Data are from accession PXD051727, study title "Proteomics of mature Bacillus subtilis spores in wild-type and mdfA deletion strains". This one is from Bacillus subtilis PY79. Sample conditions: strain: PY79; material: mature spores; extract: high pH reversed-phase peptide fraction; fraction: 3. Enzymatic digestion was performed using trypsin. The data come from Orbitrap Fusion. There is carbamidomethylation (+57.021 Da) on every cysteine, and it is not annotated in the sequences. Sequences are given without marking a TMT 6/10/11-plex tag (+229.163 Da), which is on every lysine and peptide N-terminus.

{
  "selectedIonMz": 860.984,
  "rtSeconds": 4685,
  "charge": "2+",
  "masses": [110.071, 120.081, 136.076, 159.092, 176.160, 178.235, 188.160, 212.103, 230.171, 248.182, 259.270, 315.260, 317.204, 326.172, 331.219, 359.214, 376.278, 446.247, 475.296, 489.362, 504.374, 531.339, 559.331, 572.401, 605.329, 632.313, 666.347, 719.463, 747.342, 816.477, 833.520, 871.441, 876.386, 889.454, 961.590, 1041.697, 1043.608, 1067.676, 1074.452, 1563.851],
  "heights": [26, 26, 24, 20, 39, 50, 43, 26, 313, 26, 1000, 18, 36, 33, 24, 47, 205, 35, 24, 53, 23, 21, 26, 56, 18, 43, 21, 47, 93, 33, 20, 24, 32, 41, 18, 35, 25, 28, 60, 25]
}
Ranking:
#1 ESLSNELTELK, 0.90
Elemental formula: C69[13C]8H131N15[15N]2O26 | Cleavages seen: 7 of 10 | Protein match: Chromosome partition protein Smc (smc, P51834) | Position in protein: 806-816 | Organism: Bacillus subtilis | Precursor neutral mass: 1719.953 Da
Assigned peaks:
- y1, 376.278
- y2, 489.362
- y6, 961.590
- b1, 359.214
- b2, 446.247
- b3, 559.331
- b6, 889.454
- b6-H2O, 871.441
- a1, 331.219
- a3, 531.339
- intact tag, 230.171